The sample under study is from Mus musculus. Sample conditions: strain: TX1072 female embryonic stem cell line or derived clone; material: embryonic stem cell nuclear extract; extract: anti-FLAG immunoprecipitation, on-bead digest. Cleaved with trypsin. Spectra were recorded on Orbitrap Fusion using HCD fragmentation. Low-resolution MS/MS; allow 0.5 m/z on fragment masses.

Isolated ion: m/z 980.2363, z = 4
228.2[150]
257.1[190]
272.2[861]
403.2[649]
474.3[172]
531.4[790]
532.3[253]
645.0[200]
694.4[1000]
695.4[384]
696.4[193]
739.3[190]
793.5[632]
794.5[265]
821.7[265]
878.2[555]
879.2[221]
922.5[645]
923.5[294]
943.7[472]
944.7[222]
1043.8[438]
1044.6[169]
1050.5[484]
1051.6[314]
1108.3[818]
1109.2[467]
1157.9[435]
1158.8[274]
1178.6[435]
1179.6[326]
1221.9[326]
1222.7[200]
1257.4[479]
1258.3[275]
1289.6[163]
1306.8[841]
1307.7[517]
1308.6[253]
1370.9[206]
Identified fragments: 272.2 -> y2 | 403.2 -> y3 | 474.3 -> y4 | 531.4 -> y5 | 694.4 -> y6 | 793.5 -> y7 | 922.5 -> y8 | 1050.5 -> y9 | 1178.6 -> y10 | 821.7 -> b15++ | 878.2 -> b16++ | 943.7 -> b17++ | 1043.8 -> b19++ | 1108.3 -> b20++ | 1157.9 -> b21++ | 1221.9 -> b22++ | 1257.4 -> b23++ | 1370.9 -> b25++ | 1289.6 -> y11-NH3 | 739.3 -> b20+++ or y13++ | 1306.8 -> y11 or b24++ | 532.3 -> y5 iso1 | 695.4 -> y6 iso1 | 923.5 -> y8 iso1 | 1051.6 -> y9 iso1 | 1179.6 -> y10 iso1
Candidates, best first:
1) LKDINKVAEDLESEGLMAEEVQAVQQQEVYGAMPR 99%
Mods: none
Monoisotopic mass: 3916.9187 Da
Precursor error: -0.7 ppm
Bonds covered: 17 of 34
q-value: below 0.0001
Organism: Mus musculus
Precursor neutral mass: 3916.916 Da